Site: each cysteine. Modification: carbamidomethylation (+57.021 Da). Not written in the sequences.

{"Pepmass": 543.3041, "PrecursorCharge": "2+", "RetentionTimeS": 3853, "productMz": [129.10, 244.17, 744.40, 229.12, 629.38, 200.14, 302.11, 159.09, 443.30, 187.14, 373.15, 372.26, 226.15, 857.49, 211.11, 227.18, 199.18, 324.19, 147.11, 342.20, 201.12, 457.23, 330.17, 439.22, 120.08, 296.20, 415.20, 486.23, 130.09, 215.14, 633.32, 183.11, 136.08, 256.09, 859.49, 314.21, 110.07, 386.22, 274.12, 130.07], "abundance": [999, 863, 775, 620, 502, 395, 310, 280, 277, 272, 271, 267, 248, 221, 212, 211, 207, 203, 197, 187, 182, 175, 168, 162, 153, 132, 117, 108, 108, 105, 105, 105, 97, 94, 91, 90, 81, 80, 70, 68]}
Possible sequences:
1. [+27.9949]-VTLDWAKPK - 85%
2. none of these - 15%
Chemical formula: C51H80N12O14; Calculated monoisotopic mass: 1084.5917 Da; Error: +1.8 ppm; Matched intensity: 86%; Backbone bonds with an ion: 7 of 8; Protein: Nucleolin (NCL, P19338); Organism: Homo sapiens; Residues whose order the peaks leave open: V1-T2
Interpreted peaks: y1 at 147.11 | y2 at 244.17 | y3 at 372.26 | y4 at 443.30 | y5 at 629.38 | y6 at 744.40 | y7 at 857.49 | b2 at 229.12 | b3 at 342.20 | b4 at 457.23 | y1-18 at 129.10 | y1-17 at 130.09 | y2-18 at 226.15 | b2-18 at 211.11 | b3-18 at 324.19 | b4-18 at 439.22 | a2 at 201.12 | a3 at 314.21 | internal-TL-28 at 187.14 | internal-AK at 200.14 | internal-TL at 215.14 | internal-DW-28 at 274.12 | internal-DW at 302.11 | internal-TLD at 330.17 | internal-DWA at 373.15 | internal-WAK at 386.22 | internal-LDW at 415.20 | internal-LDWA at 486.23 | imm(W) at 159.09

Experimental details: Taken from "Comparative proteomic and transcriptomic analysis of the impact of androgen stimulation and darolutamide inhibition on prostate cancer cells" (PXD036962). The analysed material came from Homo sapiens. Conditions of this sample: strain: VCaP; material: prostate cancer cell line. enzyme=trypsin. The spectra come from Q Exactive Plus, and fragmentation was by HCD.